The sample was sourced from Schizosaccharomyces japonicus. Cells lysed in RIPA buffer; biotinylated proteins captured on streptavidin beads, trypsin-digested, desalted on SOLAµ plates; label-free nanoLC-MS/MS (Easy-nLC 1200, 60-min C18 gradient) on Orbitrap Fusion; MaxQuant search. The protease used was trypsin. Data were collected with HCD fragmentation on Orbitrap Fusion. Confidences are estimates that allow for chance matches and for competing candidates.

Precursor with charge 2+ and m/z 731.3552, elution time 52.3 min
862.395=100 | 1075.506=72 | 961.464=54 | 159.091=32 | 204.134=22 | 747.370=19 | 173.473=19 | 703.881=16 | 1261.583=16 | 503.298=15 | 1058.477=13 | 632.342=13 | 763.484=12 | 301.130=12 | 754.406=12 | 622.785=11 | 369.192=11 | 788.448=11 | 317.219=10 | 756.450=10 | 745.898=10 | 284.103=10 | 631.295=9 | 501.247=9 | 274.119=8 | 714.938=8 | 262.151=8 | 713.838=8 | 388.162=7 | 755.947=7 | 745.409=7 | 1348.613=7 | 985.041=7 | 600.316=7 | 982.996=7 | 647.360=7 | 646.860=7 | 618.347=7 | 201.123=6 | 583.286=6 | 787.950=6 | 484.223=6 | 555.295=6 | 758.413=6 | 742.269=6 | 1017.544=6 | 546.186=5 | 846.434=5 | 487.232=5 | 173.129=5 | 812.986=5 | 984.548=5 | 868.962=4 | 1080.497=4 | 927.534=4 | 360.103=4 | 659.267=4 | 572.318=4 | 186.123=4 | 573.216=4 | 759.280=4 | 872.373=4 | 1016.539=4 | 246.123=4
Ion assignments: y_2+ +GK = 204.134, y_3+ +L = 317.219, y_4+ +W = 503.298, y_5+ +E = 632.342, y_6+ +D = 747.370, y_7+ +D = 862.395, y_8+ +V = 961.464, y_9+ +N = 1075.506, y_10+ +W = 1261.583, y_10++ = 631.295, y_11+ +S = 1348.613, b_2+ +LS = 201.123, b_4+ +WN = 501.247, b_5+ +V = 600.316, y_2-H2O+ = 186.123, y_9-NH3+ = 1058.477, y_10-NH3++ = 622.785, b_3-H2O+ = 369.192, b_4-NH3+ = 484.223, b_5-NH3+ = 583.286, a_2+ = 173.129, a_5+ = 572.318, SW-CO internal = 246.123, SW internal = 274.119, WN internal = 301.130, DDE internal = 360.103, SWN internal = 388.162, SWNV internal = 487.232, DDEW internal = 546.186, immonium W = 159.091
Assignment: LSWNVDDEWLGK
Reliability: secure, 99%
Mods: none
Elemental formula: C67H96N16O21
Calculated monoisotopic mass: 1460.6936 Da
Precursor error: +1.5 ppm
Bonds covered: 10 of 11
From protein: RRM domain-containing protein (gar2, B6JV57)
Protein positions: 213-224
Organism: Schizosaccharomyces japonicus
Measured neutral mass: 1460.696 Da
Residues whose order the peaks leave open: G11-K12